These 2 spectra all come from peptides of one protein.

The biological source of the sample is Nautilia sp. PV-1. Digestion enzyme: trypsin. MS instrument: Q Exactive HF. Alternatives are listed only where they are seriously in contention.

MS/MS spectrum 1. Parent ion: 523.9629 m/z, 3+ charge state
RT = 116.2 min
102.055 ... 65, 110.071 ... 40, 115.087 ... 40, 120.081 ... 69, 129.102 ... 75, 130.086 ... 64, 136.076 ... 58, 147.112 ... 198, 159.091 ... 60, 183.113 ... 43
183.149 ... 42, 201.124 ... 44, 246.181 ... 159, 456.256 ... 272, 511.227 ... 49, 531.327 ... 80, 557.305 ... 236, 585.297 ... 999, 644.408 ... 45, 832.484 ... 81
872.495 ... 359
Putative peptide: RVAEELGGNLWVVK, 99%
Peak annotations: [(585.297, "b5"), (872.495, "y8"), (456.256, "b4"), (557.305, "a5"), (147.112, "y1"), (246.181, "y2"), (531.327, "y4"), (129.102, "y1-H2O"), (120.081, "b2-NH3++"), (102.055, "E immonium"), (130.086, "y1-NH3"), (159.091, "W immonium"), (644.408, "y5")]

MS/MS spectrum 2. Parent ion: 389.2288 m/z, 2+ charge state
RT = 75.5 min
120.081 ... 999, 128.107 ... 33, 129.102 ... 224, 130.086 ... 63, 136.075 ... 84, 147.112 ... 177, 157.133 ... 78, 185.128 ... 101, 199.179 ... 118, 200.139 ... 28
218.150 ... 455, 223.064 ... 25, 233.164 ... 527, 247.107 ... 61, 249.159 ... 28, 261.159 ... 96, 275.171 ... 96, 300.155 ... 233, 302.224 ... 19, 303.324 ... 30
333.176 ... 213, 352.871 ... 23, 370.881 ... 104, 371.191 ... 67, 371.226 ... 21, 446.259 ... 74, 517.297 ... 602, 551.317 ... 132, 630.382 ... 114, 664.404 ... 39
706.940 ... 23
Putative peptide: FLALDAK, 99%
Peak annotations: [(120.081, "F immonium"), (517.297, "y5"), (233.164, "a2"), (218.150, "y2"), (300.155, "internal ALD"), (129.102, "y1-H2O"), (333.176, "y3"), (147.112, "y1"), (630.382, "y6"), (185.128, "internal LA"), (261.159, "b2"), (157.133, "internal LA-CO"), (446.259, "y4"), (371.191, "internal ALDA"), (130.086, "y1-NH3"), (200.139, "y2-H2O")]

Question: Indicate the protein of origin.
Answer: Succinate--CoA ligase [ADP-forming] subunit beta (sucC, B9L5I6, Nautilia profundicola).

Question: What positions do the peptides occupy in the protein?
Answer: RVAEELGGNLWVVK (33-46), FLALDAK (209-215).

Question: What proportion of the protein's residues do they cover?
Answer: 21 of 390 residues covered (5%).